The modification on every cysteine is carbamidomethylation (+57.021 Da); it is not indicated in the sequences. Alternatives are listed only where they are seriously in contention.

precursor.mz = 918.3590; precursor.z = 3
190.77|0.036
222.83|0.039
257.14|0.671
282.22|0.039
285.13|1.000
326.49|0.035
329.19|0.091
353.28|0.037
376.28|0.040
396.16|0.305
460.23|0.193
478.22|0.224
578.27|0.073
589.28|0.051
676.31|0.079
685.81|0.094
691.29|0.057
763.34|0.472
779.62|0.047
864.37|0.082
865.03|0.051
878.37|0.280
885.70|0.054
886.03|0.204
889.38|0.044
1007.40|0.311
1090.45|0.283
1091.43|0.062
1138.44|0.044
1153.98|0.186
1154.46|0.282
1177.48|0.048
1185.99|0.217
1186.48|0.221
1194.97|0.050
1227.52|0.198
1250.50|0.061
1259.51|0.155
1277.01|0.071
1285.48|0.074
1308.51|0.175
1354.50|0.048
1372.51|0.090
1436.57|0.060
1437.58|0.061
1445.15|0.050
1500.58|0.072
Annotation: y3 (329.19), y4 (460.23), y5 (589.28), y6 (676.31), y7 (763.34), y8 (878.37), y9 (1007.40), y10 (1154.46), y11 (1285.48), y12 (1372.51), y14 (1500.58), y24^2+ (1308.51), b2 (285.13), b13^2+ (691.29), y10-CH4SO (1090.45), y12-H2O (1354.50), y14-CH4SO (1436.57), y23-H3PO4^2+ (1185.99), y24-H3PO4^2+ (1259.51), b3-H2O (396.16), b9-H3PO4^2+ (478.22), b11-H3PO4^2+ (578.27), b14-H3PO4^2+ (685.81), b17-H3PO4^2+ (889.38), b21-H2O^2+ (1138.44), a2 (257.14), parent-H3PO4^3+ (885.70), y23-H3PO4^2+ isotope (1186.48), y14-CH4SO isotope (1437.58)
Candidate: HFESTGRAS[+79.9663]AEGASMM[+15.9949]EDSSEMGPR (0.40) or HFES[+79.9663]TGRASAEGASM[+15.9949]MEDSSEMGPR (0.30) or HFES[+79.9663]TGRASAEGASMM[+15.9949]EDSSEMGPR (0.20) or HFEST[+79.9663]GRASAEGASMM[+15.9949]EDSSEMGPR (0.10)
Positional isomers that this scan does not fully resolve.

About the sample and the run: Species sampled: Xenopus tropicalis. Sample conditions: material: whole embryo lysate, soluble fraction; genotype: mink1 crispant; treatment: Cas9 with mink1 sgRNA injection; time: stage 12. Data were collected on LTQ Orbitrap Elite.